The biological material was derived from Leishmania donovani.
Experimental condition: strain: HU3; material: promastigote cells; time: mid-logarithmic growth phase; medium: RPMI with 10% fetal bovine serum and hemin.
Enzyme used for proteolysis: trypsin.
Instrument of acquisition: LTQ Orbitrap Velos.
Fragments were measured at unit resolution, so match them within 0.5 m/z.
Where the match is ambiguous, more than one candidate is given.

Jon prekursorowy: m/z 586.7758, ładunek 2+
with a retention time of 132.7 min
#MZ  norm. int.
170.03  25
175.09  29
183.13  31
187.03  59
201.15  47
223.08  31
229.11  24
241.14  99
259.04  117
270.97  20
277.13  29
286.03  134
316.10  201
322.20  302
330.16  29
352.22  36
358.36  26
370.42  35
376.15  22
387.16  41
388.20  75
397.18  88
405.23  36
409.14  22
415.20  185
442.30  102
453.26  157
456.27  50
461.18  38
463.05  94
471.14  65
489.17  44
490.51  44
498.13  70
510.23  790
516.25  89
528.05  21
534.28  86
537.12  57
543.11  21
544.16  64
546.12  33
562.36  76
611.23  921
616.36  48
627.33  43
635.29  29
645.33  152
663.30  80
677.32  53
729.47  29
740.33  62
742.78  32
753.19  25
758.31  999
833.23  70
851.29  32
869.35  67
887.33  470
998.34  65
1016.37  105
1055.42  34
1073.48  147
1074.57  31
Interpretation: VGEQ(deam)FTGMFR (near certain, 99%)
Modified residues: deamidation on Q4
Elemental formula: C52H77N13O16S
Precursor mass error: +3.3 ppm
Matched intensity: 71%
Neutral mass: 1171.537 Da
What each peak is: 175.09 -> y1 | 286.03 -> b3 | 322.20 -> y2 | 387.16 -> a4 | 397.18 -> b4-H2O | 415.20 -> b4 | 453.26 -> y3 | 510.23 -> y4 | 534.28 -> a5 | 544.16 -> b5-H2O | 562.36 -> b5 | 611.23 -> y5 | 635.29 -> a6 | 645.33 -> b6-H2O | 663.30 -> b6 | 740.33 -> y6-H2O | 758.31 -> y6 | 851.29 -> b8 | 869.35 -> y7-H2O | 887.33 -> y7 | 1016.37 -> y8 | 1055.42 -> y9-H2O | 1073.48 -> y9 | 1074.57 -> y9 iso1